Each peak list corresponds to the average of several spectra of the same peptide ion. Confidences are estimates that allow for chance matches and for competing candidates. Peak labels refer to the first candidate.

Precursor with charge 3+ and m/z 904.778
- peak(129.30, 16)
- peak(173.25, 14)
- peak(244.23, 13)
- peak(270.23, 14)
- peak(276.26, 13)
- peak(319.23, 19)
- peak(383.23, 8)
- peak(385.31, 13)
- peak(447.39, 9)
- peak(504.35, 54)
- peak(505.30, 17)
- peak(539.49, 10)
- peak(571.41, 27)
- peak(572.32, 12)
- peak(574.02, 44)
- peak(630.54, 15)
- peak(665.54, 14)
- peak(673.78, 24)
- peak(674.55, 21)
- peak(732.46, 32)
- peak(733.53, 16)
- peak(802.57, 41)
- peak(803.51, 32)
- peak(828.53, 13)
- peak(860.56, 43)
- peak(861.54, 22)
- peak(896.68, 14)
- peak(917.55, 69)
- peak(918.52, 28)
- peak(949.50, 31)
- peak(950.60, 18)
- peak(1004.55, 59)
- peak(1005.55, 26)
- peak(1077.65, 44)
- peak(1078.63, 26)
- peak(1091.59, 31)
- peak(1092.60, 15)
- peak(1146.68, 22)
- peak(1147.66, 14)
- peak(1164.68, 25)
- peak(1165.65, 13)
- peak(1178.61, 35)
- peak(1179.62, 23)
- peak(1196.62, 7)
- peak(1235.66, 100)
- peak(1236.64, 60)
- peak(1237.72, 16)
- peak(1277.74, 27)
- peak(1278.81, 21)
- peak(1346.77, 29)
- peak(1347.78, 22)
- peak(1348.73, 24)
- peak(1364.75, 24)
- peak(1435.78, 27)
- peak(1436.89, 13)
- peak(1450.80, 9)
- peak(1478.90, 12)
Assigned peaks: 319.23 = y3, 447.39 = y4, 504.35 = y5, 732.46 = y7, 803.51 = y8, 860.56 = y9, 917.55 = y10, 1004.55 = y11, 1091.59 = y12, 1178.61 = y13, 1235.66 = y14, 1348.73 = y15, 1435.78 = y16, 270.23 = b2, 385.31 = b3, 571.41 = b5, 802.57 = b8, 949.50 = b9, 1077.65 = b10, 539.49 = b10^2, 1277.74 = b12, 1364.75 = b13, 244.23 = y2-H2O, 1146.68 = b11-H2O, 1346.77 = b13-H2O, 129.30 = a1, 630.54 = a6 or b12-H2O^2, 1164.68 = b11 or y25^2, 505.30 = y5 isotope, 572.32 = b5 isotope, 733.53 = y7 isotope, 861.54 = y9 isotope, 918.52 = y10 isotope, 950.60 = b9 isotope, 1005.55 = y11 isotope, 1078.63 = b10 isotope, 1092.60 = y12 isotope, 1179.62 = y13 isotope, 1236.64 = y14 isotope, 1436.89 = y16 isotope
Top hit: RLDSVSGSFQSLSIGSSSGGAEVGQGSR
Probability: 0.99
Mods: none | Theoretical neutral mass: 2711.3111 Da | Matched intensity: 81% | Bond coverage: 19 of 27 | Order taken from the database: R1-L2, S4-V5, S6-S8, S11-L12, E22-V23, G26-R28

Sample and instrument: Material from Zea mays was analysed. Precursor fragmentation: HCD. Fragment masses are of low resolution, good to about 0.5 m/z.